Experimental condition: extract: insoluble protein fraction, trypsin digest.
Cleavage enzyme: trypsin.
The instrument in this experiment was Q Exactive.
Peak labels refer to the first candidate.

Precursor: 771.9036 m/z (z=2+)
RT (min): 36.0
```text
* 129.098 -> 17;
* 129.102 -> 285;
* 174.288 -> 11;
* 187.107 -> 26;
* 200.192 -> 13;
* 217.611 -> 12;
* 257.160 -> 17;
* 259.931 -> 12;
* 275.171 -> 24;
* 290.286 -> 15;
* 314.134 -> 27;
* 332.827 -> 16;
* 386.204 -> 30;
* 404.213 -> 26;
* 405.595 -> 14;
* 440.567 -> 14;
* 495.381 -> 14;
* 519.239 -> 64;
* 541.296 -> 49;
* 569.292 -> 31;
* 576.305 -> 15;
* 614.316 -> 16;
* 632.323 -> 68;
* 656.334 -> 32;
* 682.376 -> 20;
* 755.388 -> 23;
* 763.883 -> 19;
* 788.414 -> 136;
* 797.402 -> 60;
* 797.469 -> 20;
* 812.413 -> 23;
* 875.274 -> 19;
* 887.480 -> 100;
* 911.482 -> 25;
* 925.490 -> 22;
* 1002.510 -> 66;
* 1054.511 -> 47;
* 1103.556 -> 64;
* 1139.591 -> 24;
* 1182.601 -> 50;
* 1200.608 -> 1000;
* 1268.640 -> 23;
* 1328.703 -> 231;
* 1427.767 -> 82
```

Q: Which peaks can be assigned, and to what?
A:
  129.10 y1-H2O
  187.11 a2
  257.16 y2-H2O
  275.17 y2
  314.13 internal PTD
  386.20 y3-H2O
  404.21 y3
  519.24 y4
  541.30 b5
  569.29 internal PTDVGV
  614.32 y5-H2O
  632.32 y5
  755.39 b7
  788.41 y7
  812.41 b8
  887.48 y8
  911.48 b9
  1002.51 y9
  1103.56 y10
  1139.59 b11
  1182.60 y11-H2O
  1200.61 y11
  1268.64 b12
  1328.70 y12
  1427.77 y13

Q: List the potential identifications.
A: DVKPTDVGVLDEQK (99%)

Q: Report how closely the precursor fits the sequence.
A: Calc. m/z 771.9041, error -0.7 ppm.